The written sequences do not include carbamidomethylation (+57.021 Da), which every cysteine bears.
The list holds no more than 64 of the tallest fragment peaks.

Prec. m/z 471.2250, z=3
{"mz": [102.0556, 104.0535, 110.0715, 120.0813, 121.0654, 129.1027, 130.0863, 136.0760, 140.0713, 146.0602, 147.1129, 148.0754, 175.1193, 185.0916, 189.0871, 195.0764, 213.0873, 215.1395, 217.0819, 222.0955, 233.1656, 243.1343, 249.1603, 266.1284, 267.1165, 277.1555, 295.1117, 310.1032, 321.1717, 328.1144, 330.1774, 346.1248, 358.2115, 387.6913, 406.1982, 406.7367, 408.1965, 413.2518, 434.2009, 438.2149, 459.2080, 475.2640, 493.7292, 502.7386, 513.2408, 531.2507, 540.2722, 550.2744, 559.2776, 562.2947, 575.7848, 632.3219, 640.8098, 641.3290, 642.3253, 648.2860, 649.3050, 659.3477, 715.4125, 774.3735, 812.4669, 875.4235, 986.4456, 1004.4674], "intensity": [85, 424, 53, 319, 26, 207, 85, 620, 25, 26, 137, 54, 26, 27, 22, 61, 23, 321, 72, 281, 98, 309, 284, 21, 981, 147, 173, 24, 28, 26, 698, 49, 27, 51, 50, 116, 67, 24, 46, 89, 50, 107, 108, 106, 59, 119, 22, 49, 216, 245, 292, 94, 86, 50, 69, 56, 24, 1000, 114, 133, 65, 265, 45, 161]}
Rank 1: MYLETDPSGRDK (99%)
Formula: C59H94N16O22S | Calculated mass: 1410.6449 Da | Explained intensity: 79% | Bond coverage: 9 of 11 | Species: Homo sapiens | Stretches of unproven order: G9-D11
Peaks accounted for: 102.0556: Imm-E, 104.0535: Imm-M, 129.1027: y1-H2O, 130.0863: y1-NH3, 136.0760: Imm-Y, 147.1129: y1, 185.0916: PS internal, 189.0871: TD-CO internal, 213.0873: DP internal, 215.1395: LE-CO internal, 217.0819: TD internal, 243.1343: LE internal, 249.1603: YL-CO internal, 267.1165: a2, 277.1555: YL internal, 295.1117: b2, 321.1717: y6-H2O++, 328.1144: ETD-H2O internal, 330.1774: y6++, 346.1248: ETD internal, 387.6913: y7++, 406.1982: YLE internal, 408.1965: b3, 438.2149: y8++, 459.2080: LETD internal, 475.2640: y4, 493.7292: y9-H2O++, 502.7386: y9++, 513.2408: PSGRD internal, 550.2744: y10-H2O++, 559.2776: y10++, 562.2947: y5, 640.8098: y11++, 642.3253: y6-NH3, 659.3477: y6, 774.3735: y7, 875.4235: y8, 986.4456: y9-H2O, 1004.4674: y9

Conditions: Sample origin: Homo sapiens. Proteins were cut into peptides with trypsin. Fragmentation method: HCD.